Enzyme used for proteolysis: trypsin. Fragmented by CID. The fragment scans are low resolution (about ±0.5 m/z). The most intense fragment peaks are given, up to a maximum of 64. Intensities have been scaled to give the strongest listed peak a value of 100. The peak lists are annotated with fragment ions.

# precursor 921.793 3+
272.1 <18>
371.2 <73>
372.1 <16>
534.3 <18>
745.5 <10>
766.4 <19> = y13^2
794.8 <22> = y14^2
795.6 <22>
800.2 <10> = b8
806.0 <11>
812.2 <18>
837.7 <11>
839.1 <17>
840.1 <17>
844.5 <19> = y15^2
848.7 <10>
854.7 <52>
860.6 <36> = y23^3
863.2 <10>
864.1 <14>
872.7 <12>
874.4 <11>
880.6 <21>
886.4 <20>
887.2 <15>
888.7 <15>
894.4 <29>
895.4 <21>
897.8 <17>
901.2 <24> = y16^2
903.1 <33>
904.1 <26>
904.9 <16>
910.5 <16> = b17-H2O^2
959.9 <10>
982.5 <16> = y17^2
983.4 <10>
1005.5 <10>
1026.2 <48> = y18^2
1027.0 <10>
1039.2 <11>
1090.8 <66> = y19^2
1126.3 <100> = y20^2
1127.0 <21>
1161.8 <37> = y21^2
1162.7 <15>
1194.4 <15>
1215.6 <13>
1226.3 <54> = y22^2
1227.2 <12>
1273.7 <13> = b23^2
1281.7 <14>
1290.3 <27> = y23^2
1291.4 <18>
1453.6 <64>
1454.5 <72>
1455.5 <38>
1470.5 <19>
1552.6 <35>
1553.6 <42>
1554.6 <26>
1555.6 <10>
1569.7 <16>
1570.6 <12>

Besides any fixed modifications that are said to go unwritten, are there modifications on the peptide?
Yes. What should be reported: carbamidomethylation on C20.

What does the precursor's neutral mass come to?
2762.357 Da, calculated as (m/z − 1.00728) × 3.

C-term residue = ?
Lysine, written K.

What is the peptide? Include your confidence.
{"ALQEAAESYLVGLFEDTNLC[Carbamidomethyl]AIHAK": "secure, 99%"}